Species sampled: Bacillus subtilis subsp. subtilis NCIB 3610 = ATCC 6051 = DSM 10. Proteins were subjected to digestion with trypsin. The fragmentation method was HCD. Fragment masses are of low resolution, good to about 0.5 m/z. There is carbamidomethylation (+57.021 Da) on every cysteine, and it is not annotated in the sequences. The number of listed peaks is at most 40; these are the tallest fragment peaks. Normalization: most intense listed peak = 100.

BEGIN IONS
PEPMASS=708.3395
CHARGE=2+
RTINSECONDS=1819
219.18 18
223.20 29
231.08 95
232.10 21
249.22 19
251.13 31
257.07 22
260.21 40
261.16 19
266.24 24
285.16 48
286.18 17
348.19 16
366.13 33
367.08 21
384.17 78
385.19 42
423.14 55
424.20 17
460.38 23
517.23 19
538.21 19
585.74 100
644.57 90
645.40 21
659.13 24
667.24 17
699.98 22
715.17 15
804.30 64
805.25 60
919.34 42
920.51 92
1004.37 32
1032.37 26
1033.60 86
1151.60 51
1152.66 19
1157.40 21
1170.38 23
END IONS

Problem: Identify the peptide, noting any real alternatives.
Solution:
1. VFHLDHEDFTR (99%)

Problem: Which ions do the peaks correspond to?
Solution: y3 423.14 | y4 538.21 | y5 667.24 | y6 804.30 | y7 919.34 | y7^2 460.38 | y8 1032.37 | y8^2 517.23 | y9^2 585.74 | b3 384.17 | b3-H2O 366.13 | a2 219.18 | y3 M+1 424.20

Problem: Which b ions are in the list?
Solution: b3.

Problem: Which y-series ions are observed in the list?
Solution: y3, y4, y5, y6, y7, y8 and y9.

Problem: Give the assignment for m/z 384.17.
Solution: At m/z 384.17 the ion is b3, which denotes the first 3 residues (VFH), charge 1+.